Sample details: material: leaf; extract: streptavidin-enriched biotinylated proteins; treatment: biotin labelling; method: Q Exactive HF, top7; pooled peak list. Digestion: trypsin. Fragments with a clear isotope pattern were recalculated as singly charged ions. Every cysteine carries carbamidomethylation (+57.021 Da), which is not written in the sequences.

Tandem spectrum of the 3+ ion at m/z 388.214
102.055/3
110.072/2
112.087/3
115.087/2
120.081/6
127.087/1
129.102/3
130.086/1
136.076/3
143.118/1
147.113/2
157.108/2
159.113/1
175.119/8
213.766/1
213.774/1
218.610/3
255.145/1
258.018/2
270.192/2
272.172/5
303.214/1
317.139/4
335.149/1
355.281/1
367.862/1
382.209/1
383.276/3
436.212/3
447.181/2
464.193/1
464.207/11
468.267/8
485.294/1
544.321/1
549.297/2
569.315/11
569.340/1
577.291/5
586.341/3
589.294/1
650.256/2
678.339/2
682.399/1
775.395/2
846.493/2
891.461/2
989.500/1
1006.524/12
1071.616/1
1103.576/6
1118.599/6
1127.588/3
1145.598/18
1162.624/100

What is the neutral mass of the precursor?
1161.620 Da, the result of (m/z minus 1.00728) times 3.

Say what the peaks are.
1162.624  p
1006.524  y(8)
464.207  b(3)
569.315  y(5)-17
175.119  y(1)
468.267  y(4)-17
120.081  imm(F)
577.291  b(4)
272.172  y(2)
317.139  b(2)
586.341  y(5)
112.087  imm(R-17)
436.212  a(3)
846.493  y(7)
549.297  a(4)
157.108  y(1)-18
891.461  b(7)
678.339  b(5)
447.181  b(3)-17
989.500  y(8)-17
255.145  y(2)-17
682.399  y(6)-17
485.294  y(4)
382.209  p-18^3

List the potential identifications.
1. RCFLTGRPR 0.99

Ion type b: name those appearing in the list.
b2, b3, b4, b5 and b7.

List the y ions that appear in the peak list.
y1, y2, y4, y5, y7 and y8.

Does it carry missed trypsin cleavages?
It contains 1, located after R1.

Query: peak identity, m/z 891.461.
m/z 891.461 is due to b(7), that is, the first 7 residues (RCFLTGR), charge 1+.